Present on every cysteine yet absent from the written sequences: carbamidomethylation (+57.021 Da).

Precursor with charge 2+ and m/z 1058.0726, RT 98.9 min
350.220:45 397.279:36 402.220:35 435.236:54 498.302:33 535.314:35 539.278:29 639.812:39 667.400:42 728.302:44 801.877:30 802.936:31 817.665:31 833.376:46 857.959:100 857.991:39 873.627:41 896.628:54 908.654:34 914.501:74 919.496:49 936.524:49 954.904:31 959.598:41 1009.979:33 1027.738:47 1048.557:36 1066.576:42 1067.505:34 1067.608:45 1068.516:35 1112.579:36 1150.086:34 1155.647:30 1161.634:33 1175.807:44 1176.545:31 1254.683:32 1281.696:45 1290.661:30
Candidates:
- TWLPITIEIEGSLQVLM[+15.9949]R 90%
Modified residues: oxidation on M17
Error: -6.6 ppm
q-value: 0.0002
Measured neutral mass: 2114.131 Da
Peak labels:
435.236  y3
919.496  y8
1048.557  y9
1161.634  y10
1290.661  y11
857.959  y15++
914.501  y16++
1067.608  b9
936.524  b8-H2O
667.400  internal PITIEI

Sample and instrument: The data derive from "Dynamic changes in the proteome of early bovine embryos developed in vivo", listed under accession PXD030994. Sample from Bos taurus. Sample conditions: strain: Holstein (donor dams); material: pooled embryos; setting: developed in vivo; time: blastocyst. The protein sample was treated with trypsin for digestion. Spectra from timsTOF Pro.